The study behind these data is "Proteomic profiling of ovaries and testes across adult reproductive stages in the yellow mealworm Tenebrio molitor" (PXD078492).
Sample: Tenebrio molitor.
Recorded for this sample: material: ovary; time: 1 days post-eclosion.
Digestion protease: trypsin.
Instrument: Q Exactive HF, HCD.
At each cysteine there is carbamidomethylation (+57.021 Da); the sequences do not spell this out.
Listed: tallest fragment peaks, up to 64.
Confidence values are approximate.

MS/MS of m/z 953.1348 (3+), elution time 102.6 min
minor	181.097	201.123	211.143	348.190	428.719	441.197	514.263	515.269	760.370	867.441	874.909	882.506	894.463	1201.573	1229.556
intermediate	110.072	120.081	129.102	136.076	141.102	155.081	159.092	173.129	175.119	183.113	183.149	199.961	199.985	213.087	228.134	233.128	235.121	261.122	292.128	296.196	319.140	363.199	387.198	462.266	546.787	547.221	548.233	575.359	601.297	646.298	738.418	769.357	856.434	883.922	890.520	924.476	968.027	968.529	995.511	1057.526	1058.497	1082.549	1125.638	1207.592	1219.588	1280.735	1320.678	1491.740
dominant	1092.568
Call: HPPKNWGDTSVFGNLDPAGEYIVSTR, probability 0.99
PTMs: none
Formula: C128H189N35O40
Precursor error: -0.2 ppm
Matched intensity: 53%
Order taken from the database: H1-P2, P3-V11, G13-N14, G19-E20, S24-T25
Ions assigned: imm(H) (110.072), imm(F) (120.081), imm(Y) (136.076), imm(W) (159.092), y(1)+ (175.119), int. DP (213.087), int. NL (228.134), b(2)+ (235.121), int. FGN (319.140), y(3)+ (363.199), y(4)+ (462.266), y(10)++ (546.787), y(5)+ (575.359), b(11)-H2O++ (601.297), y(6)+ (738.418), b(14)++ (769.357), b(16)-NH3++ (874.909), y(8)+ (924.476), y(9)+ (995.511), y(10)+ (1092.568), b(11)-H2O+ (1201.573), y(11)+ (1207.592), b(11)+ (1219.588), y(12)+ (1320.678), y(14)+ (1491.740)